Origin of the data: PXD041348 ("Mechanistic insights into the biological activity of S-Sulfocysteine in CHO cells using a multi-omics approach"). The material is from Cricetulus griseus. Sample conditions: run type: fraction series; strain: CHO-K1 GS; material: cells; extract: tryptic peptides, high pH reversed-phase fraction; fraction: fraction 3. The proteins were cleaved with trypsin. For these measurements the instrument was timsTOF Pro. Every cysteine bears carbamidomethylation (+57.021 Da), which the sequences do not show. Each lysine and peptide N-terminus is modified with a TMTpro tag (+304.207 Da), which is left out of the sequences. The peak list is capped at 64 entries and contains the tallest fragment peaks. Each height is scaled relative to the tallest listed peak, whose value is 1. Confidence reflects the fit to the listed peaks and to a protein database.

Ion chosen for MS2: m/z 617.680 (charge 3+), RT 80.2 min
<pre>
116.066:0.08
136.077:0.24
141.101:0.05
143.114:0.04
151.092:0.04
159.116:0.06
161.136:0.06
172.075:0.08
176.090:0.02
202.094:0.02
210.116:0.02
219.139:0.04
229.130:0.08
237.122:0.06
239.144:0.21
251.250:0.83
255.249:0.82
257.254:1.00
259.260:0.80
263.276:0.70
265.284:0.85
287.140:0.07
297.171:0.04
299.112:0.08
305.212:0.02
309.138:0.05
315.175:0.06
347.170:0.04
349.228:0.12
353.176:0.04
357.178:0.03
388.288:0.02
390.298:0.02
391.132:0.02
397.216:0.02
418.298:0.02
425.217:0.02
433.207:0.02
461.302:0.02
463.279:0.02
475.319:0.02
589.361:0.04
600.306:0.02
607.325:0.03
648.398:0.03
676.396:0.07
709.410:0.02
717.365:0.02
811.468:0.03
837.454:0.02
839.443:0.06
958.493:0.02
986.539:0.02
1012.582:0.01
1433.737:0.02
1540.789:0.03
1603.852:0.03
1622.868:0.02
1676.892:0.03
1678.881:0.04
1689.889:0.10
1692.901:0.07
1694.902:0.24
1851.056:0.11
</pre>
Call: IGNSYFKEER
Match probability: 0.90
Modified residues: only the fixed ones
Elemental formula: C71[13C]14H133N17[15N]4O24
Monoisotopic mass: 1850.0183 Da
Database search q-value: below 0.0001
Order taken from the database: none
Fragment annotation:
136.077 → Y immonium
287.140 → y(2)-NH3
676.396 → b(4)
839.443 → b(5)
589.361 → b(3)
811.468 → a(5)
1676.892 → b(9)
648.398 → a(4)
717.365 → y(9)^2
305.212 → intact tag
433.207 → y(3)
986.539 → b(6)
1433.737 → y(9)
390.298 → a(1)
475.319 → b(2)
418.298 → b(1)
1012.582 → y(5)